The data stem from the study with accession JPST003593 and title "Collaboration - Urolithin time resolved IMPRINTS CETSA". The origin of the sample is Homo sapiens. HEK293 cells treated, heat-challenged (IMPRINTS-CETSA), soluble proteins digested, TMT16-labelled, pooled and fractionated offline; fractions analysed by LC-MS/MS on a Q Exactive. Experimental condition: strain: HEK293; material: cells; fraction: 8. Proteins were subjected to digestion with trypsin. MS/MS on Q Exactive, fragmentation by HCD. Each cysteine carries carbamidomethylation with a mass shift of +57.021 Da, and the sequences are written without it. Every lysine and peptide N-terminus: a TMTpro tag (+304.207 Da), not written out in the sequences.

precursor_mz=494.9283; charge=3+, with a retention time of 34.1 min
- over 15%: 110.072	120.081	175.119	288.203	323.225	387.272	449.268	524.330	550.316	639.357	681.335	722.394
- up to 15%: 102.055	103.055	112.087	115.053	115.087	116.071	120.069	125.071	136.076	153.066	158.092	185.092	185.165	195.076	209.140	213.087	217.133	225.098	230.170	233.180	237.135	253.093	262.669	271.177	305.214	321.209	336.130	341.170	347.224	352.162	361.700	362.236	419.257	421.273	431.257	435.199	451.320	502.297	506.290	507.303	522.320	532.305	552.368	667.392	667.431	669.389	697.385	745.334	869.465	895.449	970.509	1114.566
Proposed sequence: GSTFM[Oxidation]DHVLR [almost certain]
Elemental formula: C58[13C]7H104N16[15N]2O19S
Calculated mass: 1481.7621 Da
Precursor error: +0.6 ppm
Explained intensity: 72%
Bond coverage: 9 of 9
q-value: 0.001
Species: Homo sapiens
Neutral mass: 1481.763 Da
Residues whose order the peaks leave open: none
Fragment annotation:
120.081  F immonium
110.072  H immonium
524.330  y4
175.119  y1
550.316  b3
387.272  y3
449.268  b2
722.394  y6-CH4SO
288.203  y2
639.357  y5
362.236  b1
532.305  b3-H2O
262.669  y4²⁺
522.320  a3
669.389  a4
253.093  internal DH
237.135  internal HV
305.214  tag ion
158.092  y1-NH3
869.465  y7-CH4SO
697.385  b4
209.140  internal HV-CO
431.257  b2-H2O
421.273  a2
352.162  internal DHV
271.177  y2-NH3
895.449  b6-CH4SO
507.303  y4-NH3
225.098  internal DH-CO
112.087  R-NH3 immonium
970.509  y8-CH4SO